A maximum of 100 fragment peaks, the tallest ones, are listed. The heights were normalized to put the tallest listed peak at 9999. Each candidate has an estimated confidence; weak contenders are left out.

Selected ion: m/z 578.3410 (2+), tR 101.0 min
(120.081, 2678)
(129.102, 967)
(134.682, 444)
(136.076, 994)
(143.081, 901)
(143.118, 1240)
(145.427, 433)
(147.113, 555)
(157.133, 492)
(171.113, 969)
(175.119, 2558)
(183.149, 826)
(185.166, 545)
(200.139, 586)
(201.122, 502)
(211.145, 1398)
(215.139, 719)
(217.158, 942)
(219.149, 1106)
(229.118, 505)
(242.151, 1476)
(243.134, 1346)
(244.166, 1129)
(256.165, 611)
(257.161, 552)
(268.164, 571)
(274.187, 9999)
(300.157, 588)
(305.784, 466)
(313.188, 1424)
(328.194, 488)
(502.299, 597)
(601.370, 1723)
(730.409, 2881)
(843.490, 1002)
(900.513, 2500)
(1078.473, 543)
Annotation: 175.12 y1 +R; 274.19 y2 +V; 502.30 y4 +ID; 601.37 y5 +V; 730.41 y6 +E; 843.49 y7 +I; 900.51 y8 +G; 143.08 b2 +AA; 256.17 b3 +L; 313.19 b4 +G; 257.16 y2-NH3; 143.12 internal LG-CO; 171.11 internal LG; 201.12 internal EV-CO; 215.14 internal IE-CO; 229.12 internal EV; 242.15 internal ALG; 243.13 internal IE; 300.16 internal GIE
What it could be: {"AALGIEVIDVR": "99%"}
Mods: none
Monoisotopic mass: 1154.6659 Da
Share of listed intensity explained: 68%
Organism: Proteus mirabilis
Precursor neutral mass: 1154.667 Da

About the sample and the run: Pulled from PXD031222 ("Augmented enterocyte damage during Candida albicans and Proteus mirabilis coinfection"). The study's record names Candida albicans and Proteus mirabilis HI4320. Sample conditions: strain: HI4320; medium: KBM cell culture medium; treatment: none (unconditioned medium); time: 5 h. Enzyme: trypsin. The instrument in this experiment was Q Exactive HF.